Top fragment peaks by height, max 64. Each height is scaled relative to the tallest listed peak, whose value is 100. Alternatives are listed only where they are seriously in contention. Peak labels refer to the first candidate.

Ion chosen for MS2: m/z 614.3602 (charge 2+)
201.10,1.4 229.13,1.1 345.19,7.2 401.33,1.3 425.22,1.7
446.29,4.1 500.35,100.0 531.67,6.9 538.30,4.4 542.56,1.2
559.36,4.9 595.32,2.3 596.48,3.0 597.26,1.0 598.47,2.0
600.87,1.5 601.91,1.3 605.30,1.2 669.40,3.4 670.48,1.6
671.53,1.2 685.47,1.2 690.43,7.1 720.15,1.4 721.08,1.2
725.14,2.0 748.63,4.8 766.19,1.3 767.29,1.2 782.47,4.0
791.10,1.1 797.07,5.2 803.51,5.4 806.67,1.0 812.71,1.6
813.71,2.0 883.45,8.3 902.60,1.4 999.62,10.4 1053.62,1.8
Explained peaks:
  345.19 y3 +GIR
  446.29 y4 +T
  559.36 y5 +I
  690.43 y6 +M
  803.51 y7 +I
  999.62 y9 +PV
  500.35 y9²⁺
  538.30 b5
  669.40 b6 +M
  782.47 b7 +I
  883.45 b8 +T
  1053.62 b10 +GI
  670.48 b6 13C
Candidates, best first:
1) DIPVIMITGIR - 99%
Precursor error: +0.1 ppm
Matched intensity: 76%
Bond coverage: 7 of 10
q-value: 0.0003
Observed mass: 1226.706 Da
Stretches of unproven order: D1-I2, P3-V4, G9-I10

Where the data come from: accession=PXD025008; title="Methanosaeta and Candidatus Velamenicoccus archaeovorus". Sample details: run type: fraction series; organism: Methanosaeta and Candidatus Velamenicoccus archaeovorus (enrichment culture); material: cells; medium: methanogenic medium with limonene as carbon source; fraction: gel slice 10. Protease for the digest: trypsin. The measurements used LTQ Orbitrap Velos as the mass spectrometer and CID for fragmentation. Fragment tolerance: 0.5 m/z.